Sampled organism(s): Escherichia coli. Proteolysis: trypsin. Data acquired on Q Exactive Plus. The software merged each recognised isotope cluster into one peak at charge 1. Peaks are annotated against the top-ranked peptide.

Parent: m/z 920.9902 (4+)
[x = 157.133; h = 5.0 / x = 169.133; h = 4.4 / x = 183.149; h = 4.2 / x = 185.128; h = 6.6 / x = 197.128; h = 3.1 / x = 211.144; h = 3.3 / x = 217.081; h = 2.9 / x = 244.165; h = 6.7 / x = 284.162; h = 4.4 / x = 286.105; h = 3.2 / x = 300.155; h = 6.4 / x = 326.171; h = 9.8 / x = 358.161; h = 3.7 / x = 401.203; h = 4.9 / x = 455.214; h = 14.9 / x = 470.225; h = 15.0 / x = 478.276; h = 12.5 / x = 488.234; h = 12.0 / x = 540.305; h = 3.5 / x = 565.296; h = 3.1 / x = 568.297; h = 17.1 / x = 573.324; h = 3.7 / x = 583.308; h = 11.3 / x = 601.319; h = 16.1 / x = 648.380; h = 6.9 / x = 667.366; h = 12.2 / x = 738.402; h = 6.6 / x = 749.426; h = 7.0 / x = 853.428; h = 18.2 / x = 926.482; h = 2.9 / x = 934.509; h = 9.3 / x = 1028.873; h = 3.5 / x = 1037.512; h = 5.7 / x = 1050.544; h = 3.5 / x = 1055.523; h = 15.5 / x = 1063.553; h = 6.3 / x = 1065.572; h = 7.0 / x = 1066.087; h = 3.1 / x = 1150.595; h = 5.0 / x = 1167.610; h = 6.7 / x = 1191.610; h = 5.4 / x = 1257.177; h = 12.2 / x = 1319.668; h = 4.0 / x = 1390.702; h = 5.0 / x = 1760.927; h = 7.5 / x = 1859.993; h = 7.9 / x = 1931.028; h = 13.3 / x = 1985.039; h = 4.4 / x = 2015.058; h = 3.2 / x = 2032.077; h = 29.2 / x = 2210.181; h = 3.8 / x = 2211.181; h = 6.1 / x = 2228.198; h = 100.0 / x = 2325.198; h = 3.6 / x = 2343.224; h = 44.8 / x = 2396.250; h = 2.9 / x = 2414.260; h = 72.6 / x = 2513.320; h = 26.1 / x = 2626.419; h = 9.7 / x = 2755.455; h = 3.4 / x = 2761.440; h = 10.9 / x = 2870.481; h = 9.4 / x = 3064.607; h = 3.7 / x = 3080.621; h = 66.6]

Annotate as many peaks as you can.
mz,ion
244.165,y2
478.276,y4
648.380,y6
749.426,y7
934.509,y9
1063.553,y10
1191.610,y11
1319.668,y12
1390.702,y13
1760.927,y16
1859.993,y17
1931.028,y18
2032.077,y19
2228.198,y21
2343.224,y22
2414.260,y23
2513.320,y24
1257.177,y24^2
2626.419,y25
2755.455,y26
2870.481,y27
3080.621,y29
185.128,b2
300.155,b3
401.203,b4
488.234,b5
601.319,b6
926.482,b9
1055.523,b10
2015.058,y19-NH3
2210.181,y21-H2O
2211.181,y21-NH3
2325.198,y22-H2O
2396.250,y23-H2O
470.225,b5-H2O
583.308,b6-H2O
1037.512,b10-H2O
1150.595,b11-H2O
157.133,a2
573.324,a6
169.133,int. PV-CO
183.149,int. LP-CO
197.128,int. PV
211.144,int. LP
217.081,int. DT
326.171,int. PLD
358.161,int. LDE
455.214,int. PLDE
568.297,int. PLDEL
667.366,int. PLDELV

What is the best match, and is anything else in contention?
IADTSLPLDELVADPVTAVEKLAQQEGQTGLPHPK
Chance of being right: 0.99

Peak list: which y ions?
y2, y4, y6, y7, y9, y10, y11, y12, y13, y16, y17, y18, y19, y21, y22, y23, y24, y25, y26, y27 and y29.

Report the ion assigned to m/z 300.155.
m/z 300.155 represents b3, namely the first 3 residues (IAD), charge 1+.

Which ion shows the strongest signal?
For m/z 2228.198, the assignment is y21: the last 21 residues (PVTAVEKLAQQEGQTGLPHPK), charge 1+.